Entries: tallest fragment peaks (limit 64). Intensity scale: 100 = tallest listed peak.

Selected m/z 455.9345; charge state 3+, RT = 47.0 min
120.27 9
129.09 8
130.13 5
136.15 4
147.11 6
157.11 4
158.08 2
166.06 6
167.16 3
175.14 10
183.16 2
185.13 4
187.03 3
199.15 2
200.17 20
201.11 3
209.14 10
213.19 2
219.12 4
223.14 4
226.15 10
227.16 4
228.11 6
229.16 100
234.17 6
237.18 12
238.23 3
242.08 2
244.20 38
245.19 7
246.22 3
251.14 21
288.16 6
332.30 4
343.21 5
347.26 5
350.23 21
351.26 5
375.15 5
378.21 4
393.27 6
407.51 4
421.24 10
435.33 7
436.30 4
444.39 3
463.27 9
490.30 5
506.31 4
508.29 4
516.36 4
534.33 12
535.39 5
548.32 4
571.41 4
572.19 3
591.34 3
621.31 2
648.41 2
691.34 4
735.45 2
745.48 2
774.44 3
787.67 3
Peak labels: 147.11 [y1 +K], 244.20 [y2 +P], 343.21 [y3 +V], 490.30 [y4 +F], 591.34 [y5 +T], 648.41 [y6 +G], 735.45 [y7 +S], 251.14 [b2 +IH], 350.23 [b3 +V], 463.27 [b4 +L], 534.33 [b5 +A], 129.09 [y1-H2O], 226.15 [y2-H2O], 516.36 [b5-H2O], 223.14 [a2], 120.27 [immonium F], 351.26 [b3 M+1], 535.39 [b5 M+1]
Suggested sequence: IHVLAPSGTFVPK
Estimated probability: 0.99
Close rivals: none close
Chemical formula: C65H104N16O16 | Calculated mass: 1364.7816 Da | Precursor error: +0.0 ppm | Backbone bonds with an ion: 11 of 12 | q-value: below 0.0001 | Taxon: Mycolicibacterium smegmatis

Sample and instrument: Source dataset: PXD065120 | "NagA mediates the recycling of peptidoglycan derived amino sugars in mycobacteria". The specimen is from Mycolicibacterium smegmatis. Whole-cell proteomics of Mycobacterium smegmatis wild type and a nagA deletion mutant grown in 7H9 medium to mid-exponential phase. The study asks how loss of the GlcNAc-6-P deacetylase NagA changes cell wall related protein abundance. Digestion protease: trypsin. What were the spectra measured on? Orbitrap Fusion. Fragment masses are of low resolution, good to about 0.5 m/z.